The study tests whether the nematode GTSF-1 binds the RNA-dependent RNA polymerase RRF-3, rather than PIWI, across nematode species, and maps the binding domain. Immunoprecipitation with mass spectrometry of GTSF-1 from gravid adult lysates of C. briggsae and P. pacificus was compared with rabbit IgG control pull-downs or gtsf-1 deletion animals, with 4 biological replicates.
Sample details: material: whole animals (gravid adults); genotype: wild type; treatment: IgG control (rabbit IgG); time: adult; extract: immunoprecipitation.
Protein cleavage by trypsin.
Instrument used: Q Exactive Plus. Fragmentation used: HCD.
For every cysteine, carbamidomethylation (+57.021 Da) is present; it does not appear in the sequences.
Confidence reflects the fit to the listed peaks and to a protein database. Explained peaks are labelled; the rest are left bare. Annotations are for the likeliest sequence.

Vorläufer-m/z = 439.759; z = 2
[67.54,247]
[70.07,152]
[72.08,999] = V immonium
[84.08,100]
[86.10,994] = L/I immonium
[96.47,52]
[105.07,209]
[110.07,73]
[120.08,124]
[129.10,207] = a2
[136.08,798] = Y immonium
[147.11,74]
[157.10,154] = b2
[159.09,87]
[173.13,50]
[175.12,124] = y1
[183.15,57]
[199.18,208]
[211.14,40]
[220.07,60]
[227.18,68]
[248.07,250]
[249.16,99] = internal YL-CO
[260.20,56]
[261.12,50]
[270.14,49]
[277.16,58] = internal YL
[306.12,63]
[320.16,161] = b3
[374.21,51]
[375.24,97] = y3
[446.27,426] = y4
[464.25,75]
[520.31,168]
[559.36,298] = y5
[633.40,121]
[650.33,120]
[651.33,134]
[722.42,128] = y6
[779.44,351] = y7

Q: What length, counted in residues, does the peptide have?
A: It has 8 residues.

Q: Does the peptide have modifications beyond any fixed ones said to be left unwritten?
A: No modification to report.

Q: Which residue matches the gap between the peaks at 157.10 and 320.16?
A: A difference of 163.06 is observed; it matches tyrosine (Y), residue mass 163.06.

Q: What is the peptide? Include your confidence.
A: VGYLASLR
P(correct): 99%
Alternative assignments: none

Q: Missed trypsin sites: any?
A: No missed cleavages.

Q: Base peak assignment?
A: The m/z 72.08 peak is V immonium, meaning the immonium ion of valine.

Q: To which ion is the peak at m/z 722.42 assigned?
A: Assignment for m/z 722.42: y6, i.e. the last 6 residues (YLASLR), charge 1+.

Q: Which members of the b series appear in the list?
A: b2 and b3.